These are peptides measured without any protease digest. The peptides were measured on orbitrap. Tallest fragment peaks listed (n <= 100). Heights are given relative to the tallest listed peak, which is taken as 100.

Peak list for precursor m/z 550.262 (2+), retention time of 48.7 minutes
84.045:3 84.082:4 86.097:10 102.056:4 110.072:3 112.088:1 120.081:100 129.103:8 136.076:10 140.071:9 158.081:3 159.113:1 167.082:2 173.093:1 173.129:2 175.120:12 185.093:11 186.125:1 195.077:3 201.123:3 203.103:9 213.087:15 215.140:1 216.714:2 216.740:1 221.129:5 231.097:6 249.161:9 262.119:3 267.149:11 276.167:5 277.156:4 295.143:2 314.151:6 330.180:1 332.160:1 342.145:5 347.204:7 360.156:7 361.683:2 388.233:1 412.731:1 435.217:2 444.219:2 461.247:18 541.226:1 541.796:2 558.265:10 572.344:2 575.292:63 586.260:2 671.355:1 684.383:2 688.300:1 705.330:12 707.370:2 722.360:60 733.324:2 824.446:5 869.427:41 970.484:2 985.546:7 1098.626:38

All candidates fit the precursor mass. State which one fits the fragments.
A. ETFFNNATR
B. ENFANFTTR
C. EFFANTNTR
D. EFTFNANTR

(A)
Matched b and y ion counts: 11 for A, 3 for B, 3 for C and 7 for D.

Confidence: 99%
Fragment annotation:
120.081 immonium F
575.292 y5
722.360 y6
869.427 y7
461.247 y4
213.087 b2-H2O
175.120 y1
705.330 y6-NH3
267.149 int. FF-CO
558.265 y5-NH3
203.103 a2
347.204 y3
360.156 b3-H2O
231.097 b2
276.167 y2
102.056 a1
84.045 immonium E-H2O
262.119 int. FN
361.683 y6²⁺
435.217 y7²⁺
444.219 y4-NH3
295.143 int. FF
970.484 y8
112.088 immonium R-NH3
173.093 int. AT
330.180 y3-NH3